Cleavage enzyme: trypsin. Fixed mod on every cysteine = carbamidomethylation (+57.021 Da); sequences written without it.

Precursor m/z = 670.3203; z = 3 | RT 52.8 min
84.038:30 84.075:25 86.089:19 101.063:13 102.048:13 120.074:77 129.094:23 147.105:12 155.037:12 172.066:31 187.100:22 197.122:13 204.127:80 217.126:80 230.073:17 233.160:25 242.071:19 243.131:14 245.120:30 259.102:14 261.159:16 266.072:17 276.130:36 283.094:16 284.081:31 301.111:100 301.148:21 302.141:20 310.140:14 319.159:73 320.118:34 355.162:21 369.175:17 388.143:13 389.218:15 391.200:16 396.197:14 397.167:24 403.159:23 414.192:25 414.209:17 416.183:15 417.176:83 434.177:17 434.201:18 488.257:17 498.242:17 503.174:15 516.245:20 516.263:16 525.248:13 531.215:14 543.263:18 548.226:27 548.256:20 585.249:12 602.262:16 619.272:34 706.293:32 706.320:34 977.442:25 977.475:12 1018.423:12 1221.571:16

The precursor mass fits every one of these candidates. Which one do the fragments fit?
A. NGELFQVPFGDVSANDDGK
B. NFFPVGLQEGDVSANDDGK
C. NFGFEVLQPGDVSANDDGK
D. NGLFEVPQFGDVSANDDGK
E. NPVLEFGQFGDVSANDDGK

A, sequence NGELFQVPFGDVSANDDGK.

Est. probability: 99%
Peak assignments: 204.127 = y2, 319.159 = y3, 434.177 = y4, 548.226 = y5, 619.272 = y6, 310.140 = y6^2, 706.293 = y7, 977.442 = y10, 1221.571 = y12, 172.066 = b2, 301.111 = b3, 414.192 = b4, 187.100 = y2-17, 301.148 = y3-18, 302.141 = y3-17, 416.183 = y4-18, 417.176 = y4-17, 531.215 = y5-17, 602.262 = y6-17, 283.094 = b3-18, 284.081 = b3-17, 396.197 = b4-18, 397.167 = b4-17, 543.263 = b5-18, 230.073 = internal ND, 233.160 = internal LF-28, 243.131 = internal EL, 261.159 = internal LF, 276.130 = internal FQ, 320.118 = internal FGD, 388.143 = internal SAND, 389.218 = internal LFQ, 516.245 = internal PFGDV